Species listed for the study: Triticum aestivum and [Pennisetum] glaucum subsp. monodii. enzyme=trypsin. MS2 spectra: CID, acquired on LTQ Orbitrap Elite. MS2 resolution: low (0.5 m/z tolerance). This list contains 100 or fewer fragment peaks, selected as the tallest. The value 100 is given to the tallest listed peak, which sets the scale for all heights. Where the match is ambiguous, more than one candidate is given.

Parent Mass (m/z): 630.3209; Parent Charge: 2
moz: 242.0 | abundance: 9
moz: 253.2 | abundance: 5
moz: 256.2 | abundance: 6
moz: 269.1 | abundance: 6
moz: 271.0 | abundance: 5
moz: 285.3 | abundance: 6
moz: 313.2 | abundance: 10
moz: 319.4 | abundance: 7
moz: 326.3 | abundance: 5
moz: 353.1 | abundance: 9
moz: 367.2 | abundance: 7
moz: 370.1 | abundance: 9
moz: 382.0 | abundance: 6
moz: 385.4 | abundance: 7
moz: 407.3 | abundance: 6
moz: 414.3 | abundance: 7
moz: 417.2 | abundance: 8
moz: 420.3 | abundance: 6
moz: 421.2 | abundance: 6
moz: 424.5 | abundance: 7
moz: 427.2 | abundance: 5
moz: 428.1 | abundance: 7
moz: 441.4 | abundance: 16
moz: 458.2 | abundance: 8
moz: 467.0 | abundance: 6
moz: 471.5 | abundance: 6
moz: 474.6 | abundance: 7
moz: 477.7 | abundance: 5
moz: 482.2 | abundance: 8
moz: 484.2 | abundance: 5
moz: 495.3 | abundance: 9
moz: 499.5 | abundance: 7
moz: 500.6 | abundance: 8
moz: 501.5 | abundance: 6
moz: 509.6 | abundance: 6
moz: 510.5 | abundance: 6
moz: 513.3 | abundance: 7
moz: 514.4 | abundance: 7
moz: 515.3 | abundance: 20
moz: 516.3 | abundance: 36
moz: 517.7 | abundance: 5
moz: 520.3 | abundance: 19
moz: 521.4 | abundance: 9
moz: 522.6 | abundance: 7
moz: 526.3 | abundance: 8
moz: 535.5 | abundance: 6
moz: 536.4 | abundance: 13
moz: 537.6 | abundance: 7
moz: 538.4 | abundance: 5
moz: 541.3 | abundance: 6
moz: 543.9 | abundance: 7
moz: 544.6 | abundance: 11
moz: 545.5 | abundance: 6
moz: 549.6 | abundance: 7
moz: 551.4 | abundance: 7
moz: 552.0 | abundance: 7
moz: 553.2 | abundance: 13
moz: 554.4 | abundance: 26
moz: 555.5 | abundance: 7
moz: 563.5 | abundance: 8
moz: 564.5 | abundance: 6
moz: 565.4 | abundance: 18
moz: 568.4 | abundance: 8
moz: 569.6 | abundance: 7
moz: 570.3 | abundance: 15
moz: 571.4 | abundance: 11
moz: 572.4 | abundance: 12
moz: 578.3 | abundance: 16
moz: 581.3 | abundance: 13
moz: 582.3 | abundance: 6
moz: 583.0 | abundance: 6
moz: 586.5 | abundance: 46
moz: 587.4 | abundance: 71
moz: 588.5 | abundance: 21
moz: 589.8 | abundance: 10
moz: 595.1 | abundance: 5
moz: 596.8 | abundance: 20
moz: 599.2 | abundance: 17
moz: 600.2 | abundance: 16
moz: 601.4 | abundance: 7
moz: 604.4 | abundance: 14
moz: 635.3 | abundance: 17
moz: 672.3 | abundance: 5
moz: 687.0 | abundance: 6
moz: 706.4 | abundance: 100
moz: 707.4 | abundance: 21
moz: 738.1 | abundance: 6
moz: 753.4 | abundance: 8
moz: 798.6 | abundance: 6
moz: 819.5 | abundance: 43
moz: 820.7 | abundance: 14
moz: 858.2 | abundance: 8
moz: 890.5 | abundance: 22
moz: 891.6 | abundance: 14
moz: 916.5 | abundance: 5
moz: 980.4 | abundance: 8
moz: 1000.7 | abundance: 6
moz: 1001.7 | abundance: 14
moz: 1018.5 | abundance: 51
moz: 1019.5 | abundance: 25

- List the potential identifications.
  1) LQQAIADGGSSGR	firm

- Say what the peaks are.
  y8 706.4
y11 1018.5
y9 819.5
b5 554.4
y11 isotope 1019.5
y10 890.5
y8 isotope 707.4
y6 520.3
y7 635.3
b4 441.4
y10 isotope 891.6
b5-H2O 536.4
b3 370.1
y6 isotope 521.4
b3-NH3 353.1
a5 526.3
b5 isotope 555.5

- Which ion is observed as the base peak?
  The ion y8 gives the peak at m/z 706.4; it corresponds to the last 8 residues (ADGGSSGR), charge 1+.

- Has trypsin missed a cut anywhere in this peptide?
  None.